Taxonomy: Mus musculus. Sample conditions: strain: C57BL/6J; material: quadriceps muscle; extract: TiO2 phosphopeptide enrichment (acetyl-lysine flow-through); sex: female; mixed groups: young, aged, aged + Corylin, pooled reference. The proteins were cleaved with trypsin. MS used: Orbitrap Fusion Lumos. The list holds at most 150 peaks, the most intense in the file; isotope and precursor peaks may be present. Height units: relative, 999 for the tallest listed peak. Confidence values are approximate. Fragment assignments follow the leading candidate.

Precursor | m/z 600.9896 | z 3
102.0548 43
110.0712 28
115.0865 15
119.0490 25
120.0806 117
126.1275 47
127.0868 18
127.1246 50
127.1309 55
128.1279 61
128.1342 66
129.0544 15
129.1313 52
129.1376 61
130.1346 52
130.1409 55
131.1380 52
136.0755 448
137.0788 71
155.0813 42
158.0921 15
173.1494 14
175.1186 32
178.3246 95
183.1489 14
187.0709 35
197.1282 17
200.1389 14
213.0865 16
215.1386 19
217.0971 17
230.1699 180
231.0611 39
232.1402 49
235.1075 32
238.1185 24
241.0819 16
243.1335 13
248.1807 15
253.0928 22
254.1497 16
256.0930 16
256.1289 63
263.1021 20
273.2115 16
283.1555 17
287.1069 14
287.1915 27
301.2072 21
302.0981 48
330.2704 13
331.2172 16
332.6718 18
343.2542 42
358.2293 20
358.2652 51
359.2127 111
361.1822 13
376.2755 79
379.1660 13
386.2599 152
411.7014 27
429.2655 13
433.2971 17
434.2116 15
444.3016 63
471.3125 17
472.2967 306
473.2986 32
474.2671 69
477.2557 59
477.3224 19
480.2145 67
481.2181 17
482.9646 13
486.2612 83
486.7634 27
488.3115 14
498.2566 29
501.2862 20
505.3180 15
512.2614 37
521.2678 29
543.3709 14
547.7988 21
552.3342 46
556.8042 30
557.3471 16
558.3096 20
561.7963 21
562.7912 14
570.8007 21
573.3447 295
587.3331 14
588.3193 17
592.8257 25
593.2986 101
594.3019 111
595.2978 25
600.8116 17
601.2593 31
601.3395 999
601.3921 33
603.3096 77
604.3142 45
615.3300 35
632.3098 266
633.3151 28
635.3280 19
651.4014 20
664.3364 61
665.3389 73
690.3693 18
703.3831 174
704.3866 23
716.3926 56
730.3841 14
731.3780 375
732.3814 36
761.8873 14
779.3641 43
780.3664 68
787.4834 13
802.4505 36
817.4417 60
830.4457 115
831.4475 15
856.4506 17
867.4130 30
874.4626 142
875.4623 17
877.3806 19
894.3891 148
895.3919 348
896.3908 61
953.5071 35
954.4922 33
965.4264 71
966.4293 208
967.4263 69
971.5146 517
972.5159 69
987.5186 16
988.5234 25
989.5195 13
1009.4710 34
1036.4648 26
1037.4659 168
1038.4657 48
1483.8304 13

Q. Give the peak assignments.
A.
175.12 → y1
232.14 → y2
361.18 → y3
474.27 → y4
603.31 → y5
716.39 → y6
817.44 → y7
874.46 → y8
971.51 → y9
486.26 → y9^2+
287.19 → b1
386.26 → b2
632.31 → b4
731.38 → b5
830.45 → b6
158.09 → y1-NH3
856.45 → y8-H2O
953.51 → y9-H2O
954.49 → y9-NH3
477.26 → y9-H2O^2+
358.27 → a2
604.31 → a4
703.38 → a5
802.45 → a6
238.12 → PGT-H2O internal
254.15 → VPG internal
256.13 → PGT internal
498.26 → PGTLE internal
102.05 → Imm-E
230.17 → cleaved tag
126.13 → reporter
127.12 → reporter
127.13 → reporter
128.13 → reporter
128.13 → reporter
129.13 → reporter
129.14 → reporter
130.13 → reporter
130.14 → reporter
131.14 → reporter
486.76 → y9^2+ M+1
633.32 → b4 M+1
704.39 → a5 M+1
732.38 → b5 M+1
831.45 → b6 M+1
875.46 → y8 M+1
972.52 → y9 M+1

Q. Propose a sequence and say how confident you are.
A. {"(+229.16)-GVPC(+45.99)VVPGTLEIEGR": "99%"}

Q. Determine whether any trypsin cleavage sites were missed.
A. None present.

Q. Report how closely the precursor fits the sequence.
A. The m/z calculates to 600.9898, so the error is -0.4 ppm.